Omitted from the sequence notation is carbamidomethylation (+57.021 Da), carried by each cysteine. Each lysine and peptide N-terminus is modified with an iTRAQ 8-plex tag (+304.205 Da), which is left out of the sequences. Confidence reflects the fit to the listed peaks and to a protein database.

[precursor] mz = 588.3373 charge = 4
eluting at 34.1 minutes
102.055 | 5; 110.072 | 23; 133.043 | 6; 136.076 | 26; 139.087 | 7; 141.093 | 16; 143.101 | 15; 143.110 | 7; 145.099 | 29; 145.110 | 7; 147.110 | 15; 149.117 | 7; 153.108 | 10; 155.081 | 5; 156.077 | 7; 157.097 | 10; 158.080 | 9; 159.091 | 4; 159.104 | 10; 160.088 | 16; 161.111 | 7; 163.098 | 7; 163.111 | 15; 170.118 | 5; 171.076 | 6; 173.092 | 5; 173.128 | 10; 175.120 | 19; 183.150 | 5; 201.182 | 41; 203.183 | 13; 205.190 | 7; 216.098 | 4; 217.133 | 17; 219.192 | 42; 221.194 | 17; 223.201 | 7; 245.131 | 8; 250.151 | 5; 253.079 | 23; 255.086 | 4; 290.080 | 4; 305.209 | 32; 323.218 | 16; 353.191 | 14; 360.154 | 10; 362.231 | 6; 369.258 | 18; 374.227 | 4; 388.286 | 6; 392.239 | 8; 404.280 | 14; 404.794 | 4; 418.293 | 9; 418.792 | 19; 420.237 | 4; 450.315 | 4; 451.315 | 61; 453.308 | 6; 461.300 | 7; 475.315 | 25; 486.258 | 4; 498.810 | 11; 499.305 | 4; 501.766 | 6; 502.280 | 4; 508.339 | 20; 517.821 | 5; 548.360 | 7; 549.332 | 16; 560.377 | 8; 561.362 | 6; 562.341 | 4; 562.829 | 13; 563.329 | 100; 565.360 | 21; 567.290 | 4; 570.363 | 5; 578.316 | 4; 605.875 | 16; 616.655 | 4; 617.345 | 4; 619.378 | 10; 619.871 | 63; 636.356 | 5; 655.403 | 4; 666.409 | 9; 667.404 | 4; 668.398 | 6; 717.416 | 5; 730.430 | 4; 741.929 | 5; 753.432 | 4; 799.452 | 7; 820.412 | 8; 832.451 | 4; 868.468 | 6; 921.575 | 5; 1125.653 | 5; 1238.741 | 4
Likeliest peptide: KVCEIPFN[Deamidated]STNK
Assignment confidence: fairly confident
Other possibilities: KVCEIPFNSTNK via the M+1 peak - doubtful
Precursor error: +3.0 ppm
Share of listed intensity explained: 30%
Cleavages seen: 11 of 11
Annotated peaks, assuming the first:
451.315	y1
565.360	y2
666.409	y3
753.432	y4
868.468	y5
369.258	b1(2+)
418.792	b2(2+)
498.810	b3(2+)
1125.653	b4
563.329	b4(2+)
1238.741	b5
619.871	b5(2+)
668.398	b6(2+)
741.929	b7(2+)
799.452	b8(2+)
360.154	internal PFN[Deamidated]
102.055	imm(E)
133.043	imm(C(cam))

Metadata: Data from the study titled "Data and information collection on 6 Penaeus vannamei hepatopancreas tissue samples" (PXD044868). Sample organism: Penaeus vannamei. Sample details: material: hepatopancreas; treatment: white spot syndrome virus infection; time: 12 h post infection. Protease used: trypsin. Spectrometer: Q Exactive HF.